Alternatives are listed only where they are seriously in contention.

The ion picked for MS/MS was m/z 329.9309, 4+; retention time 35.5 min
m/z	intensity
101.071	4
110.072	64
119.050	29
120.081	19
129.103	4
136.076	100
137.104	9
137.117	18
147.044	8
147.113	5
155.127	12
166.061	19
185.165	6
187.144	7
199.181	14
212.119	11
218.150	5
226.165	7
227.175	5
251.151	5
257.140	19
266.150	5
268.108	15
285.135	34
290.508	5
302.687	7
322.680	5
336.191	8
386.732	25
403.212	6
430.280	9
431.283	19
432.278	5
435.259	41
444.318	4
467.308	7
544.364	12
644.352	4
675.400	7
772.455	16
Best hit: YFHPPAHLQAK(+8.01)
Reliability: 99%
Other candidates: none found
Precursor error: +2.1 ppm
Share of listed intensity explained: 68%
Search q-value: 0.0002
Neutral mass: 1315.694 Da
Ion assignments:
mz,ion
136.076,imm Y
110.072,imm H
435.259,y8^2
285.135,int. FH
386.732,y7^2
257.140,int. FH-CO
120.081,imm F
137.117,y1-H2O
772.455,y7
155.127,y1
336.191,y9^3
226.165,y2
467.308,y4
302.687,y5^2
675.400,y6
403.212,int. HPPA
290.508,y8^3
266.150,int. PPA
251.151,int. HL
101.071,imm Q
644.352,int. PPAHLQ

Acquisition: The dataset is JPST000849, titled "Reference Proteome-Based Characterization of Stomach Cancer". Taxonomy: Homo sapiens. Conditions of this sample: strain: SNU-1; material: cells; health: stomach cancer; fraction: fraction 7. The digest was prepared with trypsin. Acquisition: HCD on Q Exactive.